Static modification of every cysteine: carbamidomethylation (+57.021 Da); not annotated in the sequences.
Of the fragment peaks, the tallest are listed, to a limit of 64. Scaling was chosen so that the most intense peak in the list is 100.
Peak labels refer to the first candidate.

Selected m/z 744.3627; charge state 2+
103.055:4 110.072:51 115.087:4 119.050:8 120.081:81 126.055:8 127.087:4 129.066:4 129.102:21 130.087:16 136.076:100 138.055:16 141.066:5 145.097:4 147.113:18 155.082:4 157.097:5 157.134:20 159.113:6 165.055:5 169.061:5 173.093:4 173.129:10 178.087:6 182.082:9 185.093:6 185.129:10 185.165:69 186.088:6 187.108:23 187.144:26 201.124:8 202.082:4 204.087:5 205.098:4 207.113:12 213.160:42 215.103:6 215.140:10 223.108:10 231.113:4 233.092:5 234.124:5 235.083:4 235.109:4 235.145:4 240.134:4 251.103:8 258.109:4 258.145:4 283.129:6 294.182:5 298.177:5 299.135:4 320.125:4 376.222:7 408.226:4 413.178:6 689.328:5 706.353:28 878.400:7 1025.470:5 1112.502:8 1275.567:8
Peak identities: 120.081 (immonium F) | 129.102 (y1-H2O+) | 130.087 (y1-NH3+) | 136.076 (immonium Y) | 147.113 (y1+) | 157.097 (internal PS-CO) | 185.093 (internal PS) | 185.165 (a2+) | 202.082 (internal SN) | 205.098 (internal FG) | 207.113 (internal SF-CO) | 213.160 (b2+) | 223.108 (internal YS-CO) | 233.092 (internal YS-H2O) | 235.109 (internal SF) | 251.103 (internal YS) | 294.182 (y2+) | 299.135 (internal PSN) | 320.125 (internal FGD) | 376.222 (b3+) | 408.226 (y3+) | 413.178 (internal PSNN) | 689.328 (y6-NH3+) | 706.353 (y6+) | 878.400 (y8+) | 1025.470 (y9+) | 1112.502 (y10+) | 1275.567 (y11+)
Proposed peptides:
#1 IVYSFGDPSNNFK: 99%
Modifications: none
Explained intensity: 61%
Measured neutral mass: 1486.711 Da
Peptide ends: one end was not made by the enzyme

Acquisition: Recorded for this sample: material: purified SUMO-remnant antibody; dose: 1 µg antibody; extract: LysC digest. Fragment ions were generated by HCD.